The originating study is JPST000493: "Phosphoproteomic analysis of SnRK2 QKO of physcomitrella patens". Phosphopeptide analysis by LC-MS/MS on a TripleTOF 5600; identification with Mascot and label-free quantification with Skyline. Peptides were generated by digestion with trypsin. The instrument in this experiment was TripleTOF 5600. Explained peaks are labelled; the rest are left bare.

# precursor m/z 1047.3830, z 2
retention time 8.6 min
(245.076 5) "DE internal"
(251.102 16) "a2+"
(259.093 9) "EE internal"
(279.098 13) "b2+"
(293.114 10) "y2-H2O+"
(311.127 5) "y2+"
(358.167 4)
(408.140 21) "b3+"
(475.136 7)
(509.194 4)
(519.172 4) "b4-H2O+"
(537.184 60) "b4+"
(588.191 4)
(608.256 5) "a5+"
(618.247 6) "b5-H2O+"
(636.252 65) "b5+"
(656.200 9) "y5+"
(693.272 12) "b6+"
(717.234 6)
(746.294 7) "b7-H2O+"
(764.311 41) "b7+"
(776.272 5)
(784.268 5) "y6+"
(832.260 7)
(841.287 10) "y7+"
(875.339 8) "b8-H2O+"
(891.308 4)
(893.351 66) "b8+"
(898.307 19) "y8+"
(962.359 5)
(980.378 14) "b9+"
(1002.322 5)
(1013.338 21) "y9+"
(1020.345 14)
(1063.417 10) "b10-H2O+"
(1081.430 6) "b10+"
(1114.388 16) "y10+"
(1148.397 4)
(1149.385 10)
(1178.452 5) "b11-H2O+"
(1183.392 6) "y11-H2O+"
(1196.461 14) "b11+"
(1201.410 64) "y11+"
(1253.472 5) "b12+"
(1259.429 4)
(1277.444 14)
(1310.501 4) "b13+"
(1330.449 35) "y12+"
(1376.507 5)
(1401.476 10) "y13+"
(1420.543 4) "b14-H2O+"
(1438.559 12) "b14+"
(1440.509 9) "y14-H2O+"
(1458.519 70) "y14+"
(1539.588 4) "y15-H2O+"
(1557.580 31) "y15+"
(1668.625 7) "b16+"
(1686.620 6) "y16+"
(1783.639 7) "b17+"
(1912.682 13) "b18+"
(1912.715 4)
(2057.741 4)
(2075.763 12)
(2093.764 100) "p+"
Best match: DYEEVGAESTDGGQDDDEY
Conf.: 0.99
PTMs: none
Formula: C84H116N20O43
Calculated mass: 2092.7505 Da
Precursor error: +0.4 ppm
Explained intensity: 88%
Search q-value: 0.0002
Measured neutral mass: 2092.751 Da
Order not fixed by the main ion series: D1-Y2